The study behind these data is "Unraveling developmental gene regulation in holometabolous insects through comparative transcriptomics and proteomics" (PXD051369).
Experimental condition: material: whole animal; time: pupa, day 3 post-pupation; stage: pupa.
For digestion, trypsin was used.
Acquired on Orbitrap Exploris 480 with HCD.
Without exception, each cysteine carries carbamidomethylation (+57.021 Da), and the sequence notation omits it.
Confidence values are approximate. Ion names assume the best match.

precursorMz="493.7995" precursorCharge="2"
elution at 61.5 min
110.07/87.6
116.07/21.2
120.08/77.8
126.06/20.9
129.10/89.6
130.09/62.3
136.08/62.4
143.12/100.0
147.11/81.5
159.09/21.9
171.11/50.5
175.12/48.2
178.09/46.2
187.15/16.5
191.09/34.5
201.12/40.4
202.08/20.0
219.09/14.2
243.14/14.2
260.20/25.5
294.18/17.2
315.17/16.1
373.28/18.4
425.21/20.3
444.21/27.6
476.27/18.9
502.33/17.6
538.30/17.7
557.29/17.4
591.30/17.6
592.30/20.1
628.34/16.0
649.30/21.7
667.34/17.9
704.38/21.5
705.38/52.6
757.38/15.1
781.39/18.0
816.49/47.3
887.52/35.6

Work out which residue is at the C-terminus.
Lysine, written K.

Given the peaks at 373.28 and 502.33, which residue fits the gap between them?
The spacing comes out at 129.05. That corresponds to glutamate (E), residue mass 129.04.

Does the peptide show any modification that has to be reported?
No, nothing to report.

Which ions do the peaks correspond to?
147.11 (y1 +K) | 260.20 (y2 +I) | 373.28 (y3 +L) | 502.33 (y4 +E) | 816.49 (y7 +SNI) | 887.52 (y8 +A) | 171.11 (b2 +VA) | 129.10 (y1-18) | 130.09 (y1-17) | 143.12 (a2) | 315.17 (int SNI) | 444.21 (int SNIE)

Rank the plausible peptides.
VASNIELIK
Assignment confidence: 0.99
Lower-ranked matches: n/a

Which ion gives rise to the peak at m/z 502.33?
m/z 502.33, ion y4, the last 4 residues (ELIK), charge 1+.

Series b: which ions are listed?
b2.